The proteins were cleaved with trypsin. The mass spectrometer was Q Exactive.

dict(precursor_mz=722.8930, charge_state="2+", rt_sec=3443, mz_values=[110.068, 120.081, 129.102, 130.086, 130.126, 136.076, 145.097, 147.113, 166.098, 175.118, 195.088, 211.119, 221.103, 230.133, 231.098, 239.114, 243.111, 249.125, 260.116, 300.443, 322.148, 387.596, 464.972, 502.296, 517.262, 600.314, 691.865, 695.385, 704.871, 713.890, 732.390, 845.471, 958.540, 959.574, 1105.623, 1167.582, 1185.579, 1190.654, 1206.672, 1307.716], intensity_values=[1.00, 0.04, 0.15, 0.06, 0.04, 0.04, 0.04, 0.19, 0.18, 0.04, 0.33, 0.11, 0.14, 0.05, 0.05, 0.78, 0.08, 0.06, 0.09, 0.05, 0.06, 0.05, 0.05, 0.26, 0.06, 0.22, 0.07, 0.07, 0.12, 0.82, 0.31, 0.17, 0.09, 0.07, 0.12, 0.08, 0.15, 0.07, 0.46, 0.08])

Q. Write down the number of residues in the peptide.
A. 12 residues in total.

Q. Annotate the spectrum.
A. y(1) (147.113) | y(4) (502.296) | y(6) (732.390) | y(7) (845.471) | y(9) (1105.623) | y(10) (1206.672) | y(11) (1307.716) | b(2) (239.114) | b(5) (600.314) | b(10) (1185.579) | y(1)-H2O (129.102) | y(1)-NH3 (130.086) | b(2)-H2O (221.103) | b(3)-H2O (322.148) | b(6)-H2O (695.385) | b(10)-H2O (1167.582) | a(2) (211.119) | p-H2O^2 (713.890) | internal-TE (231.098) | internal-NQ (243.111) | internal-TF (249.125) | immonium F (120.081)

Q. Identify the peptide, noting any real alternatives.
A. HTTFLITENQIK - very strong, 99%